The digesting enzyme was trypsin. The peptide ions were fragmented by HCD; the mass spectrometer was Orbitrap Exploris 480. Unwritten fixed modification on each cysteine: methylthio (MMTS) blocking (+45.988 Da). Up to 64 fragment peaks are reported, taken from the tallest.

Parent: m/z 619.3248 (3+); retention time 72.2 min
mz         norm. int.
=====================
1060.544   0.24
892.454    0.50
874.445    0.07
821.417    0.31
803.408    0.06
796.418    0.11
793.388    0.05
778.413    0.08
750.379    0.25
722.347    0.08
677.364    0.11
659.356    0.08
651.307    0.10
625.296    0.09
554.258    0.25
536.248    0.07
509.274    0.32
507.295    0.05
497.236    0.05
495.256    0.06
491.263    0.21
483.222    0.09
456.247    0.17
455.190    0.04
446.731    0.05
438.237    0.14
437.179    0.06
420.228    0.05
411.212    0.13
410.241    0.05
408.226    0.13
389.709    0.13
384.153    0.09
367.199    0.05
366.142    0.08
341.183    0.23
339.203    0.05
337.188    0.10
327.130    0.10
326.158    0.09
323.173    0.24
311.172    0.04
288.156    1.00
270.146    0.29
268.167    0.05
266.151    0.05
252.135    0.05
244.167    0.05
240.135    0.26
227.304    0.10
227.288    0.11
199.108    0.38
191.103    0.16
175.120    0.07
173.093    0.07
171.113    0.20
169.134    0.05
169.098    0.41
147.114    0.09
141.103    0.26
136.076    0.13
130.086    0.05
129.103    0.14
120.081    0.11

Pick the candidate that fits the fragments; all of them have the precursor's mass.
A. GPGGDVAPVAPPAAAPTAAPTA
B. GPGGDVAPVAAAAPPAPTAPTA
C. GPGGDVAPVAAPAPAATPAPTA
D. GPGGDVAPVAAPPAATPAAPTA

GPGGDVAPVAAPAPAATPAPTA, listed as C. Matched fragment ions of the b and y series: 8 for A, 9 for B, 12 for C and 9 for D.

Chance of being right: 99%
Fragment assignments: 191.103 -> y2; 288.156 -> y3; 456.247 -> y5; 796.418 -> y9; 384.153 -> b5; 483.222 -> b6; 554.258 -> b7; 651.307 -> b8; 750.379 -> b9; 821.417 -> b10; 892.454 -> b11; 1060.544 -> b13; 173.093 -> y2-H2O; 270.146 -> y3-H2O; 341.183 -> y4-H2O; 438.237 -> y5-H2O; 778.413 -> y9-H2O; 366.142 -> b5-H2O; 536.248 -> b7-H2O; 803.408 -> b10-H2O; 874.445 -> b11-H2O; 141.103 -> internal AP-CO; 169.098 -> internal AP; 171.113 -> internal VA; 199.108 -> internal TP; 240.135 -> internal AAP; 266.151 -> internal PAP; 268.167 -> internal VAP; 311.172 -> internal AAPA; 327.130 -> internal PGGD; 337.188 -> internal APAP; 339.203 -> internal APVA; 367.199 -> internal TPAP; 408.226 -> internal PAPAA; 497.236 -> internal PGGDVA; 507.295 -> internal PVAAPA; 509.274 -> internal PAPAAT